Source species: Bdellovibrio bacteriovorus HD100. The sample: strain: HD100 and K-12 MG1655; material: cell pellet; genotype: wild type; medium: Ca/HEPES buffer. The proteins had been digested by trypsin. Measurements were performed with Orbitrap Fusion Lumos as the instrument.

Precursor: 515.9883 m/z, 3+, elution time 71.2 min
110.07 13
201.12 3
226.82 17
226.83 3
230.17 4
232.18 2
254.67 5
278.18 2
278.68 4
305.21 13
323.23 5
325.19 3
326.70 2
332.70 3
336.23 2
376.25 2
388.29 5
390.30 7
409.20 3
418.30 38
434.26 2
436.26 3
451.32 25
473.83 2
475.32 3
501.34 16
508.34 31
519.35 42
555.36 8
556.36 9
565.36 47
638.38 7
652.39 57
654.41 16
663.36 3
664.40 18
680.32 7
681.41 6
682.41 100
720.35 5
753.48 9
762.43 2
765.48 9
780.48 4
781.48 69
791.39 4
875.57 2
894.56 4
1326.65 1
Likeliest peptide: (tmtpro)-ITYVISGGK(tmtpro) (0.99)
PTMs: a TMTpro tag on the N-terminus and a TMTpro tag on K9 | Formula: C59[13C]14H122N12[15N]4O19 | Precursor error: +0.5 ppm | Share of listed intensity explained: 79% | Backbone bonds with an ion: 8 of 8 | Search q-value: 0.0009 | Protein's organism: Bdellovibrio bacteriovorus
Ion assignments: 201.12 internal-IS | 254.67 y2^2 | 305.21 whole tag | 326.70 y4^2 | 390.30 a1 | 418.30 b1 | 451.32 y1 | 501.34 b2-H2O | 508.34 y2 | 519.35 b2 | 565.36 y3 | 652.39 y4 | 654.41 a3 | 664.40 b3-H2O | 682.41 b3 | 753.48 a4 | 765.48 y5 | 781.48 b4 | 894.56 b5